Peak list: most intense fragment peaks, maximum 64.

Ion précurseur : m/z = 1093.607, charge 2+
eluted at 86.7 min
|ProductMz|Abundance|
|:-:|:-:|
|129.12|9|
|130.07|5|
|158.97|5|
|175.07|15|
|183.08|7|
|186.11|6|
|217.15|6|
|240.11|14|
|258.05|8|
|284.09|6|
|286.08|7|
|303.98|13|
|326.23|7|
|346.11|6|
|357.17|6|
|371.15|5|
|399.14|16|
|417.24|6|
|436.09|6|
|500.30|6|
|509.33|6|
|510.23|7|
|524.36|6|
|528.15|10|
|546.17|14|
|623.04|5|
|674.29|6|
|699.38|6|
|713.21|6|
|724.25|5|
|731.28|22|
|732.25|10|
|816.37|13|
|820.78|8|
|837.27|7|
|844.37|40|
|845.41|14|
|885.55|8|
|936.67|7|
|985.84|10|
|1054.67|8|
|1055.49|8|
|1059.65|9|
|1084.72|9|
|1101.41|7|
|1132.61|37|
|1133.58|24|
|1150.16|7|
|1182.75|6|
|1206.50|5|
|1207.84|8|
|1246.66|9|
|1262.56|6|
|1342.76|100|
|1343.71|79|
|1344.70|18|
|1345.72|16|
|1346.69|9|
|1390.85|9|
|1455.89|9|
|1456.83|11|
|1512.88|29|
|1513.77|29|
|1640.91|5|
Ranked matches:
#1 TDSIEKGLPIPVVITVYADR | 99%
Theoretical neutral mass: 2185.1994 Da; Explained intensity: 65%; Bonds covered: 12 of 19; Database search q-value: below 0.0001; Order taken from the database: T1-D2, P9-I10, P11-V13, T15-V16, Y17-D19
Ions assigned: y12 (1342.76) | y12 isotope (1343.71) | b8 (844.37) | y10 (1132.61) | y14 isotope (1513.77) | y14 (1512.88) | b7 (731.28) | b4-H2O (399.14) | y1 (175.07) | b8 isotope (845.41) | b5 (546.17) | a8 (816.37) | b3 (303.98) | b7 isotope (732.25) | y18^2+ (985.84) | b5-H2O (528.15) | precursor-H2O^2+ (1084.72) | y13 (1455.89) | b10 (1054.67) | y16^2+ (885.55) | y7 (837.27) | b3-H2O (286.08) | b6 (674.29) | b4 (417.24) | y4 (524.36) | b2 (217.15) | b7-H2O (713.21) | y15 (1640.91) | y6 (724.25)

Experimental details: Enzymatic digestion was performed using trypsin. MS instrument: Orbitrap Fusion | fragmentation: HCD. The fragment scans are low resolution (about ±0.5 m/z).